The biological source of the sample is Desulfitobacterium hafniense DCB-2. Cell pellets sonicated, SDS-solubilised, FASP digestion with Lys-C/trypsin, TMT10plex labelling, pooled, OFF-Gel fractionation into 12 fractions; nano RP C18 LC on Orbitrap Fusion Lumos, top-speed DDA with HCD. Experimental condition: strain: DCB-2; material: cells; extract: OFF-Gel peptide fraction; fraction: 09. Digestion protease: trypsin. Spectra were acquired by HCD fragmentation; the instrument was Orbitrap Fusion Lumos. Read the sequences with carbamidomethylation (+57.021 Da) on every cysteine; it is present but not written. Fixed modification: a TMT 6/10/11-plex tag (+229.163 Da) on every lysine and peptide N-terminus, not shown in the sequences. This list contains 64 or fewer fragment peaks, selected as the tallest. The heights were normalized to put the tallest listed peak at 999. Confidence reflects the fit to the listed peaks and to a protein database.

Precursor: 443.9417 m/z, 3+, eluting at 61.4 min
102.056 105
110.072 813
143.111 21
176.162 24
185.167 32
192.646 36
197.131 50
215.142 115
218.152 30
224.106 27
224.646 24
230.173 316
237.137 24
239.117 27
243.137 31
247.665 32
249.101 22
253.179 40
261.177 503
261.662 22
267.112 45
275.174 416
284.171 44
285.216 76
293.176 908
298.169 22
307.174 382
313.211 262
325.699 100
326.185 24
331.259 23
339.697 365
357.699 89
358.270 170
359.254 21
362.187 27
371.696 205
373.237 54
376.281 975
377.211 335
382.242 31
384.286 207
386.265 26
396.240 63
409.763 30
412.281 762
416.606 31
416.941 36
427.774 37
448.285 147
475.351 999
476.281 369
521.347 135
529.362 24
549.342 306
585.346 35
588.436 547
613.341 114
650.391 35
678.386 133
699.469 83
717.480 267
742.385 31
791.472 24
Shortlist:
1. M[Oxidation]VHELVK	99%
Modified residues: oxidation on M1 | Calculated monoisotopic mass: 1328.7892 Da | Mass error: +10.6 ppm | Intensity explained: 66% | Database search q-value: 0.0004 | Protein match: 4Fe-4S ferredoxin iron-sulfur binding domain protein (Dhaf_1983, B8FRA8) | Residues: 204-210 | Taxon: Desulfitobacterium hafniense
Fragment assignments: 475.35 y2, 376.28 y1, 110.07 imm. H, 412.28 b2-CH4SO, 588.44 y3, 307.17 b3^2, 476.28 b2, 377.21 b1, 230.17 tag ion, 549.34 b3-CH4SO, 717.48 y4, 371.70 b4^2, 358.27 y1-H2O, 448.29 a2, 678.39 b4-CH4SO, 215.14 internal-EL-CO, 613.34 b3, 102.06 imm. E, 699.47 y4-H2O, 267.11 internal-HE, 427.77 y5^2, 585.35 a3, 742.39 b4, 243.14 internal-EL, 239.12 internal-HE-CO, 791.47 b5-CH4SO, 237.14 internal-VH, 249.10 internal-HE-H2O, 298.17 b3-H2O^2, 359.25 y1-NH3